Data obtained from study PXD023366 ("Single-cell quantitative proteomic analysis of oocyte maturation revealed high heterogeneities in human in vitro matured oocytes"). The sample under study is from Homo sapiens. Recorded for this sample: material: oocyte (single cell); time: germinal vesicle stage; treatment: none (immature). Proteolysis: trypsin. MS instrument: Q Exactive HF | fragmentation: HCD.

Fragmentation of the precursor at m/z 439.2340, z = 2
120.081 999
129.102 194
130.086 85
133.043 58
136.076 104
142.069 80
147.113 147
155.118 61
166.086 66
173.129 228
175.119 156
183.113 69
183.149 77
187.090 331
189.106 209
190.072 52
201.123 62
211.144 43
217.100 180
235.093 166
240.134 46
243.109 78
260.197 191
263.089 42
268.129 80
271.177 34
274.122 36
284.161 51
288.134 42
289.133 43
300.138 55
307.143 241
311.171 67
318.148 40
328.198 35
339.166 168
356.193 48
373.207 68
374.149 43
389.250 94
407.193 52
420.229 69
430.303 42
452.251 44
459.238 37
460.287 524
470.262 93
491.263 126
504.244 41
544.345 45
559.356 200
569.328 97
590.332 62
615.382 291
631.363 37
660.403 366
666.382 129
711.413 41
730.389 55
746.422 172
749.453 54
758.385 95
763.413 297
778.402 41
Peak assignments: 129.102: y1-18, 130.086: y1-17, 147.113: y1, 235.093: a2, 260.197: y2, 263.089: b2, 430.303: y4, 544.345: y5, 615.382: y6, 746.422: y7
Candidate sequences:
1. MMANGILK [0.90]
Chemical formula: C37H68N10O10S2
Mass error: -3.1 ppm
Backbone bonds with an ion: 6 of 7
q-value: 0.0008
Protein match: Adenosylhomocysteinase (AHCY, P23526)
Organism: Homo sapiens
Residues whose order the peaks leave open: G5-I6